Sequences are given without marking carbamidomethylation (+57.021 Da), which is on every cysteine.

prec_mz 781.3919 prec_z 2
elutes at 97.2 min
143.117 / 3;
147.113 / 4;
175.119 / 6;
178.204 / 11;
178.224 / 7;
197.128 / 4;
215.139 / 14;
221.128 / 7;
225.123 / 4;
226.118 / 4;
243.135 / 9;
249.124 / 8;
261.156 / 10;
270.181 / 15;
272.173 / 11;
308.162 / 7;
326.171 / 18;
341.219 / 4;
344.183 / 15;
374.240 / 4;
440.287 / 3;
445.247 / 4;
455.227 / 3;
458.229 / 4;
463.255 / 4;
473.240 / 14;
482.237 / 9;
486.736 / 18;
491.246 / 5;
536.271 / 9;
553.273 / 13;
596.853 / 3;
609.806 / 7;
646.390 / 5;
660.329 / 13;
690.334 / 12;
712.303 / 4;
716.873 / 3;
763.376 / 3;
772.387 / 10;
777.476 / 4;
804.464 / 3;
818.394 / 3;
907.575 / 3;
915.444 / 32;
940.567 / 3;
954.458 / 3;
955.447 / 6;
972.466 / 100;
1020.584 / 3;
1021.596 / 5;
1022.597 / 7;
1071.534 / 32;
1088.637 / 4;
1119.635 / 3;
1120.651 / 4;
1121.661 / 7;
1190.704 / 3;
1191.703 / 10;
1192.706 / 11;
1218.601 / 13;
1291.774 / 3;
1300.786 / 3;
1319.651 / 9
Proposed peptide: ELTFVGPQHAGSYR (secure, 99%)
Intensity explained: 69% | Specificity: one end was not made by the enzyme | Stretches of unproven order: G11-Y13
Explained peaks:
- y(9), 972.47
- y(8), 915.44
- y(10), 1071.53
- b(3)-H2O, 326.17
- y(9)^2+, 486.74
- b(3), 344.18
- a(2), 215.14
- b(4)-H2O, 473.24
- y(11), 1218.60
- y(5), 553.27
- y(12)^2+, 660.33
- y(6), 690.33
- parent-H2O^2+, 772.39
- y(12), 1319.65
- y(4), 482.24
- b(2), 243.14
- y(10)^2+, 536.27
- int TF, 249.12
- y(11)^2+, 609.81
- int TF-CO, 221.13
- y(9)-NH3, 955.45
- y(1), 175.12
- b(4), 491.25
- b(2)-H2O, 225.12
- int PQ, 226.12
- a(4), 463.26
- y(8)^2+, 458.23
- y(9)-H2O, 954.46
- y(13)^2+, 716.87
- y(7), 818.39

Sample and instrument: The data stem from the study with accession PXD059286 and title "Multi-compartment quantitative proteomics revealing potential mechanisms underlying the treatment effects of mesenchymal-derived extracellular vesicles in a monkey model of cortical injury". The sample analysed here came from Macaca mulatta. Experimental condition: material: depleted plasma; health: cortical injury of primary motor cortex; time: 14 days after injury (before second infusion). The sample was digested using trypsin. How were the spectra acquired? On Orbitrap Fusion Lumos, using HCD.